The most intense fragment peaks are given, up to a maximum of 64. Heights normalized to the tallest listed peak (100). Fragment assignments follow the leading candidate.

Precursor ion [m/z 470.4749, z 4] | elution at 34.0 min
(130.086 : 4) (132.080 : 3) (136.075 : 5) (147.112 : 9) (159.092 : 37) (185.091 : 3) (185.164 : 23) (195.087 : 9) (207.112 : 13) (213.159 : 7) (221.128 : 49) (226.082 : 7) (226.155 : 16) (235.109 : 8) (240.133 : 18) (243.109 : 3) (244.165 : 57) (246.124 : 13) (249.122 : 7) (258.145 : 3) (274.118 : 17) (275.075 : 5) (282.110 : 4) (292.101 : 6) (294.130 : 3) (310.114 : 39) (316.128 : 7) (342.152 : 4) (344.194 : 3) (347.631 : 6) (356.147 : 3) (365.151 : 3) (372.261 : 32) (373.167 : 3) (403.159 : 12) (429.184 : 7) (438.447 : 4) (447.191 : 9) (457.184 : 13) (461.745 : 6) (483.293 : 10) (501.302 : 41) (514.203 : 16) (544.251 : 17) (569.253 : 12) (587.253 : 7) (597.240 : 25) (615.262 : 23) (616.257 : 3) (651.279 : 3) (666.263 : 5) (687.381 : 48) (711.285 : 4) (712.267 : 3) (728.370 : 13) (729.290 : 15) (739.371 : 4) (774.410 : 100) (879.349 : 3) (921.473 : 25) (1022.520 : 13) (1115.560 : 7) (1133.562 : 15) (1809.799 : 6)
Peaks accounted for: y1 +K at 147.112, y2 +P at 244.165, y3 +K at 372.261, y4 +E at 501.302, y5 +W at 687.381, y5++ at 344.194, y6 +S at 774.410, y7 +F at 921.473, y8 +T at 1022.520, b3 +N(+0.98)GH at 310.114, b4 +F at 457.184, b5 +G at 514.203, b7 +TN at 729.290, b7++ at 365.151, b8++ +Q at 429.184, y1-NH3 at 130.086, y2-H2O at 226.155, y4-H2O at 483.293, y9-NH3 at 1133.562, b3-H2O at 292.101, b6-H2O at 597.240, b7-H2O at 711.285, b7-NH3 at 712.267, b7-H2O++ at 356.147, int GH at 195.087, int FS-CO at 207.112, int TF-CO at 221.128, int FS at 235.109, int EK-H2O at 240.133, int NQ at 243.109, int SW-CO at 246.124, int TF at 249.122, int EK at 258.145, int SW at 274.118, int WE at 316.128, int SWE at 403.159, W immonium at 159.092
Peptide candidates: {"N(+0.98)GHFGTNQTFSWEKPK": 0.98}
Formula: C85H119N23O26
Calculated mass: 1877.8697 Da
Share of listed intensity explained: 78%
Cleavages seen: 12 of 15
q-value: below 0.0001
Observed mass: 1877.870 Da
Residues whose order the peaks leave open: N1-H3, T6-N7

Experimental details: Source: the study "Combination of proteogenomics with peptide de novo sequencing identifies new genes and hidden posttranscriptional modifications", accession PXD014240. Material from Sordaria macrospora was analysed. Cleavage enzyme: trypsin.